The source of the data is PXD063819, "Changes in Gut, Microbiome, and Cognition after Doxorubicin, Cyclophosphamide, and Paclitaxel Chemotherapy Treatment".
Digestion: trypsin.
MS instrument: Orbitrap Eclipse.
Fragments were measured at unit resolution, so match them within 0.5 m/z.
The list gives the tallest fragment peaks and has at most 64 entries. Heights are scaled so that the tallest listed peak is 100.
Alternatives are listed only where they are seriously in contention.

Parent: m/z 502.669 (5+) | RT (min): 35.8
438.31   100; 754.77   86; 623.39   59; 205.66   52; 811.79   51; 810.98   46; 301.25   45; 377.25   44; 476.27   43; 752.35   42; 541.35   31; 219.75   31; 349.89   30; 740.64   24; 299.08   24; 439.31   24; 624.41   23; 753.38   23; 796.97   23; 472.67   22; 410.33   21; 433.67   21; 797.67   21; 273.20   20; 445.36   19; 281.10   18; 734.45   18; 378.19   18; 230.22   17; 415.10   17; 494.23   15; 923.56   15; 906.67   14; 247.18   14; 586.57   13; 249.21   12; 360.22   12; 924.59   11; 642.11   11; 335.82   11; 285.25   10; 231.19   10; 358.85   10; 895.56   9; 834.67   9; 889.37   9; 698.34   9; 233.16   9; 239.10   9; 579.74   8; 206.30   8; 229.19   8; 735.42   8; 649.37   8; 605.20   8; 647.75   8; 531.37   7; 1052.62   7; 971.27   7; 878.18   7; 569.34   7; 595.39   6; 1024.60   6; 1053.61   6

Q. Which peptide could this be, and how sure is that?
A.
1. (tmt)-AHMEGSTVVRPLLHEFVSDR | 99%

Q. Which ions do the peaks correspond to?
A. 377.25 -> y3, 476.27 -> y4, 623.39 -> y5, 752.35 -> y6, 889.37 -> y7, 445.36 -> y7++, 834.67 -> y14++, 878.18 -> y15++, 906.67 -> y16++, 971.27 -> y17++, 647.75 -> y17+++, 301.25 -> b1, 438.31 -> b2, 219.75 -> b2++, 569.34 -> b3, 285.25 -> b3++, 349.89 -> b4++, 649.37 -> b10++, 754.77 -> b12++, 810.98 -> b13++, 360.22 -> y3-NH3, 1024.60 -> b8-H2O, 410.33 -> a2, 541.35 -> a3, 273.20 -> y2-NH3 or a1, 698.34 -> b4 or b11++, 734.45 -> y12++ or y6-H2O, 439.31 -> b2 isotope, 624.41 -> y5 isotope, 753.38 -> y6 isotope

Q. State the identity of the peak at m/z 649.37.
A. Assignment for m/z 649.37: b10++, i.e. the first 10 residues (AHMEGSTVVR), charge 2+.

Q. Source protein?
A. Sucrase-isomaltase, intestinal (Mgam, A0A571BF69), residues 2495 to 2514.

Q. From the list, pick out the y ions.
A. y3, y4, y5, y6, y7, y14, y15, y16 and y17.

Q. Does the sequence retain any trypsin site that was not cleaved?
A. No, none.